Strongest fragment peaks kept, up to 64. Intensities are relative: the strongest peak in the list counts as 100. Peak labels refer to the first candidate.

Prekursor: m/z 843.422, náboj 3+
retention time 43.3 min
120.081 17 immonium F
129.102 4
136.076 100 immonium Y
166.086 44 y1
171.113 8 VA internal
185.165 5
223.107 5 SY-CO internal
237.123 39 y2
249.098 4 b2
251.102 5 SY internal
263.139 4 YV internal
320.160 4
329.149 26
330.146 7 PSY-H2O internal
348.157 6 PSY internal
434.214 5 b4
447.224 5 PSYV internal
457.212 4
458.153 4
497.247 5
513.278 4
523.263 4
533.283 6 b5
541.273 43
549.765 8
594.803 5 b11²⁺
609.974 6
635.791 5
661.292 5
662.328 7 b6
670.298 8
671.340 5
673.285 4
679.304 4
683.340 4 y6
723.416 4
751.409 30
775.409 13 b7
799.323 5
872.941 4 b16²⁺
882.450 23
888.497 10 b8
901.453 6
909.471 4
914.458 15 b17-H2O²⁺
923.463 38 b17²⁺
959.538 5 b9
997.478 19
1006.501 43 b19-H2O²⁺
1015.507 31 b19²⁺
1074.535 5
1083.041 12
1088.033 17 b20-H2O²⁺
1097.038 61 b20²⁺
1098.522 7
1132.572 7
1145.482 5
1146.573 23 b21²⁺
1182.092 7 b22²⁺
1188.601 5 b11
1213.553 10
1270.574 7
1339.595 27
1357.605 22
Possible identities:
#1 (pyro)-QHGKVEIIANDQGNRTTPSYVAF (confidence 99%)
Elemental formula: C111H170N32O36
Backbone bonds with an ion: 14 of 22
Precursor neutral mass: 2527.244 Da
Residues whose order the peaks leave open: Q1-H2, G3-K4, N10-D11, Q12-T16, P18-S19

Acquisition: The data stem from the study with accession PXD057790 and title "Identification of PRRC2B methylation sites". Organism: Homo sapiens. The sample: strain: HEK 293T; extract: chymotrypsin digest. Peptides were produced with chymotrypsin as the protease. Mass spectrometer: Q Exactive. Fragmentation method: HCD.